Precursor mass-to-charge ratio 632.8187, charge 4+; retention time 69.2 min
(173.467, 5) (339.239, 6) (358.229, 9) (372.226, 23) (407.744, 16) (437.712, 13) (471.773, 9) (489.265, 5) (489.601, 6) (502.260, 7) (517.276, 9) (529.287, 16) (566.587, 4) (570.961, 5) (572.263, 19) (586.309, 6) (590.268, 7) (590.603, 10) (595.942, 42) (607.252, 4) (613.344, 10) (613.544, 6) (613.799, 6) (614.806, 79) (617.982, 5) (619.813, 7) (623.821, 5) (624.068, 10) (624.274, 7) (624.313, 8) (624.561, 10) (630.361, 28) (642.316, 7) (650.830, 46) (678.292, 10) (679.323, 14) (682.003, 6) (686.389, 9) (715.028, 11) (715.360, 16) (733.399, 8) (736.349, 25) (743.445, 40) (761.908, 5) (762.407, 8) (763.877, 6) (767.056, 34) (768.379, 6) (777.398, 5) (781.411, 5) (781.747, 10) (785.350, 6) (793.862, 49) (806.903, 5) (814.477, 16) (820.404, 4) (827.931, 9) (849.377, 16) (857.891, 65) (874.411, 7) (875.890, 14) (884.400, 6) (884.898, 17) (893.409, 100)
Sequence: KPYQLIAQDNEPEKPVADS(fo)ETK (0.55) or KPYQLIAQDNEPEKPVADSET(fo)K (0.30)
The doubt is over which residue is modified.
Protein match: Excitatory amino acid transporter 1 (Slc1a3, P56564)
Residues: 521-542
Species: Mus musculus
Peak assignments, taking the likeliest candidate:
- b6++, 372.23
- b7++, 407.74
- y8++, 437.71
- b8++, 471.77
- b4+, 517.28
- b9++, 529.29
- y15+++, 572.26
- b10++, 586.31
- y16+++, 595.94
- y5+, 607.25
- y11++, 614.81
- b5+, 630.36
- b11-NH3++, 642.32
- b11++, 650.83
- y6+, 678.29
- y12++, 679.32
- int. PYQLIA, 686.39
- y13++, 736.35
- b6+, 743.45
- b13++, 763.88
- y20+++, 768.38
- y14-NH3++, 785.35
- y14++, 793.86
- b7+, 814.48
- b14++, 827.93
- y15-NH3++, 849.38
- y15++, 857.89
- y8+, 874.41
- y16-H2O++, 884.40
- y16-NH3++, 884.90
- y16++, 893.41

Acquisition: The sample was obtained from Mus musculus. Experimental condition: run type: fraction series; strain: C57BL/6; material: hippocampus; extract: synaptosome fraction; treatment: DSSO cross-linking; fraction: SCX fraction 17. Protease for the digest: trypsin. Tandem mass spectra were obtained on LTQ Orbitrap Elite by means of CID fragmentation.